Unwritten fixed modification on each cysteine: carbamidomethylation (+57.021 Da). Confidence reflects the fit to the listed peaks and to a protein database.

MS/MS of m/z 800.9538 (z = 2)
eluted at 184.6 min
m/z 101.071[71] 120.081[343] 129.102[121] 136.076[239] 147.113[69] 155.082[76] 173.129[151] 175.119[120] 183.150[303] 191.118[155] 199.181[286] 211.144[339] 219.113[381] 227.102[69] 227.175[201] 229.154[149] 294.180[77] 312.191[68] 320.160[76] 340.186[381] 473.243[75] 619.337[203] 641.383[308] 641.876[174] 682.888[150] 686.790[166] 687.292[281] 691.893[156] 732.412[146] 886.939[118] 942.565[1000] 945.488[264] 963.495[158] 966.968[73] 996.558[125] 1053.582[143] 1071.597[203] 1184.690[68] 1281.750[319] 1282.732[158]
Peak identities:
147.113: y1 +K
619.337: y6
732.412: y7 +L
942.565: y9 +PL
1071.597: y10 +E
1184.690: y11 +L
1281.750: y12 +P
641.383: y12^2
691.893: y13^2 +T
219.113: b2 +AF
320.160: b3 +T
129.102: y1-H2O
1053.582: y10-H2O
682.888: y13-H2O^2
191.118: a2
183.150: int(PL-CO)
199.181: int(LL-CO)
211.144: int(PL)
227.102: int(EP)
227.175: int(LL)
294.180: int(TPL-H2O)
312.191: int(TPL)
340.186: int(PLE)
120.081: imm(F)
Candidate peptides:
* AFTPLEPLLSTGNLK (confident)
Mods: none
Molecular formula: C74H121N17O22
Calculated mass: 1599.8872 Da
Precursor error: +3.6 ppm
Matched intensity: 70%
Protein: Thiamine pyrophosphokinase 1 (TPK1, Q9H3S4)
Taxon: Homo sapiens
Residues the ladder does not order: A1-F2, P7-L8, S10-L14

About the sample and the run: Sampled organism(s): Homo sapiens. Conditions of this sample: material: colorectal tissue, microdissected cells (FFPE); clinical group: normal mucosa. Fragment ions were generated by HCD.